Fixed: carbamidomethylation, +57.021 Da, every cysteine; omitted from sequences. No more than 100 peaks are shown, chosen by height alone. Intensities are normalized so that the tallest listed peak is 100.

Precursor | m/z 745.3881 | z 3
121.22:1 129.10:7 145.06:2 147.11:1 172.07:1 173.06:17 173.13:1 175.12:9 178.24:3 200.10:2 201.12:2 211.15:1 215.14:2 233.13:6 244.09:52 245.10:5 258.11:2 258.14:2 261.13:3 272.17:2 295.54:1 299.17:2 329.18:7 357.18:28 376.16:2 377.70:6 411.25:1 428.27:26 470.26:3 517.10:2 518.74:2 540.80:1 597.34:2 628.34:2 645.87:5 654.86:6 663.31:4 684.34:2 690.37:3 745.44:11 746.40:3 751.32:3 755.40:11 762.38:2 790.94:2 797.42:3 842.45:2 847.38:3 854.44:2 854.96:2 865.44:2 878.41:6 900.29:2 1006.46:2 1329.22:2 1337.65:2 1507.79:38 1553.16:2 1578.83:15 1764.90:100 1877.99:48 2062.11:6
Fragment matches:
175.12,y1 +R
428.27,y3 +PR
377.70,y6++ +PND
654.86,y12++
690.37,y13++ +A
1507.79,y14 +Q
1578.83,y15 +A
854.44,y16++ +E
1764.90,y17 +G
1877.99,y18 +L
2062.11,y20 +AL
173.06,b1 +(+43.01)-E
244.09,b2 +A
357.18,b3 +L
470.26,b4 +L
411.25,y3-NH3
145.06,a1
329.18,a3
200.10,int. AQ
258.11,int. GEA
299.17,int. AGAV
245.10,b2 isotope
Best match: (+43.01)-EALLGEAQAGAVIVDPNDPRR
Certainty: highly likely
Molecular formula: C94H156N30O33 | Error: -1.2 ppm | Share of listed intensity explained: 77% | Order not shown by the fragments: G10-D15, P16-D18, P19-R20

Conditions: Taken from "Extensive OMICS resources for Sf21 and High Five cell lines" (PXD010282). The study covers Spodoptera frugiperda and Trichoplusia ni. Experimental condition: strain: High Five; material: cells; extract: tryptic peptides, high pH reversed-phase prefractionated; method: MaxQuant Andromeda peak list, HCD FTMS. Enzyme: trypsin. These are deconvoluted peaks, so an ion of higher charge, the precursor included, can appear at its 1+ m/z.